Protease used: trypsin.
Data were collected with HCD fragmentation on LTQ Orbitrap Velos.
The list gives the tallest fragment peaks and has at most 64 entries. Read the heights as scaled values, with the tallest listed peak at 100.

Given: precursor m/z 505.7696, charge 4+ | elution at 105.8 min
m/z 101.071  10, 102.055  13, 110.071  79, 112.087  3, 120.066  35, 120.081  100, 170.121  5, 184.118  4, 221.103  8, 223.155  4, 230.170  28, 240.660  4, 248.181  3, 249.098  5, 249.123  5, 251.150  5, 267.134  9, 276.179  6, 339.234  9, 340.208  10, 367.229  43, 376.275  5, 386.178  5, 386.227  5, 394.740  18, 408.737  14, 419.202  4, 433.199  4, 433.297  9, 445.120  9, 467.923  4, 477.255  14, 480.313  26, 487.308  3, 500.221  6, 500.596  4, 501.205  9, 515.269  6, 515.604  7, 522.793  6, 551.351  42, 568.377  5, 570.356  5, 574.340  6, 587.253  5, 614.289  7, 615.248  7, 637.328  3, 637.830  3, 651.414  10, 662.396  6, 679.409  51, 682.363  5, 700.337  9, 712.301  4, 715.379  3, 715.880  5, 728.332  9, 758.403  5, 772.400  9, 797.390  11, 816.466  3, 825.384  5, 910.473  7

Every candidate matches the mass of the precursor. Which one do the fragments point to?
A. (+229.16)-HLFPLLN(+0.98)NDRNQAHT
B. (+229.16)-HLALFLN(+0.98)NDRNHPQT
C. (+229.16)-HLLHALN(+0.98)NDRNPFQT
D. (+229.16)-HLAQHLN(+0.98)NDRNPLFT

Option D: (+229.16)-HLAQHLN(+0.98)NDRNPLFT.

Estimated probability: 0.90
Lower-ranked matches: (+229.16)-HLAQHLNN(+0.98)DRNPLFT 0.05
Ion assignments for the first candidate:
101.07: imm Q
102.06: y1-H2O
110.07: imm H
112.09: imm R-NH3
120.07: y1
120.08: imm F
184.12: b1++
223.16: internal HL-CO
230.17: whole tag
240.66: b2++
249.12: y2-H2O
251.15: internal HL
267.13: y2
276.18: b3++
339.23: a1
340.21: b4++
367.23: b1
386.18: internal NDR
408.74: b5++
477.26: b10+++
480.31: b2
500.22: internal NDRN
501.21: internal N(+0.98)NDR
515.27: b11+++
515.60: b11+++ iso1
522.79: b7++
551.35: b3
637.33: b9++
637.83: b9++ iso1
651.41: a4
679.41: b4
715.38: b10++
715.88: b10++ iso1
772.40: b11++
816.47: b5